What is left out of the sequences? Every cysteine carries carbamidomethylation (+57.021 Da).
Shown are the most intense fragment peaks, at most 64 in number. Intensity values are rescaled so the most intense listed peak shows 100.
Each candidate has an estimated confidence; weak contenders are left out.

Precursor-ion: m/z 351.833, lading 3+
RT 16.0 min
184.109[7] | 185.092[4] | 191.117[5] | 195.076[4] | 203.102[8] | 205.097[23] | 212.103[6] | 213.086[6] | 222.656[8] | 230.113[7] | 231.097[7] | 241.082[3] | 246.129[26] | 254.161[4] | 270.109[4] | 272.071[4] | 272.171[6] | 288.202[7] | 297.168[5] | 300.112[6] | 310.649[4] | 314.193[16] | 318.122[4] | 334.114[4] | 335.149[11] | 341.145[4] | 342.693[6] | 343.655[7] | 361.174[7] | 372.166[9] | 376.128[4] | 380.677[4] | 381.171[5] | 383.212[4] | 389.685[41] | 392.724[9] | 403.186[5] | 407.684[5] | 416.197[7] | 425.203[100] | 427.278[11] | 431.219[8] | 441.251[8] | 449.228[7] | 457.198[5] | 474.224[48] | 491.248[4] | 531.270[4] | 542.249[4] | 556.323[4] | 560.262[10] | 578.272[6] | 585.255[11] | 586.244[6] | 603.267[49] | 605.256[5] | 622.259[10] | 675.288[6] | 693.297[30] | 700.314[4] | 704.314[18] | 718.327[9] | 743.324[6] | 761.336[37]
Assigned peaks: [(203.102, "int TE-CO"), (205.097, "b2"), (212.103, "int AGT-H2O"), (213.086, "int TE-H2O"), (230.113, "int AGT"), (231.097, "int TE"), (246.129, "y3²⁺"), (310.649, "y4²⁺"), (314.193, "y2-NH3"), (361.174, "y5²⁺"), (380.677, "y6-H2O²⁺"), (381.171, "y6-NH3²⁺"), (389.685, "y6²⁺"), (425.203, "y7²⁺"), (474.224, "y3-NH3"), (491.248, "y3"), (603.267, "y4-NH3"), (704.314, "y5-NH3"), (761.336, "y6-NH3")]
ID: GFAGTECRR, secure, 99%
PTMs: only the fixed ones
Formula: C42H68N16O14S
Monoisotopic mass: 1052.4822 Da
Explained intensity: 58%
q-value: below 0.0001
Organism: Leishmania mexicana
Precursor neutral mass: 1052.477 Da

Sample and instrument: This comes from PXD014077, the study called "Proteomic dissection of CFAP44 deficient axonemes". The material is from Leishmania mexicana MHOM/GT/2001/U1103. Experimental condition: strain: MHOM/GT/2001/U1103 Cas9 T7; material: flagellar skeletons (axonemes) of promastigotes; genotype: parental (Cas9 T7); extract: detergent- and salt-insoluble flagellar skeleton fraction. Digested with trypsin. MS instrument: Q Exactive | fragmentation: HCD.